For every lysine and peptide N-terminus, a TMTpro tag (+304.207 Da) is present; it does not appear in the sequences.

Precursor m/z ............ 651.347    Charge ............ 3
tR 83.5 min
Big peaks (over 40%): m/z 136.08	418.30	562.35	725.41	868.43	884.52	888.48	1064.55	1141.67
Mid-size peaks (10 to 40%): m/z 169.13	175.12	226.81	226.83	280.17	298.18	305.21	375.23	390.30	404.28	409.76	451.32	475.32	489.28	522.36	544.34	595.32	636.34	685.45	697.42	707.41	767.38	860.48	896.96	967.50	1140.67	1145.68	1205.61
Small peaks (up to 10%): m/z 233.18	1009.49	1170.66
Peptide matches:
* VASYYPVTMFSQVR	0.99
Modifications: only the fixed ones | Elemental formula: C84[13C]7H139N19[15N]2O24S | Monoisotopic mass: 1951.0198 Da | Intensity explained: 58% | Cleavages seen: 11 of 13 | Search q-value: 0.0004 | Measured neutral mass: 1951.019 Da | Residues whose order the peaks leave open: S11-V13
Ions assigned: y1 = 175.12 | y4 = 489.28 | y5 = 636.34 | y6 = 767.38 | y7 = 868.43 | y8 = 967.50 | y9 = 1064.55 | b1 = 404.28 | b2 = 475.32 | b3 = 562.35 | b4 = 725.41 | b5 = 888.48 | b3-H2O = 544.34 | b4-H2O = 707.41 | a4 = 697.42 | a5 = 860.48 | internal PVT-H2O = 280.17 | internal PVT = 298.18 | Imm-Y = 136.08 | tag ion = 305.21

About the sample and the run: Digestion of the proteins employed trypsin. Instrument = Orbitrap Fusion Lumos.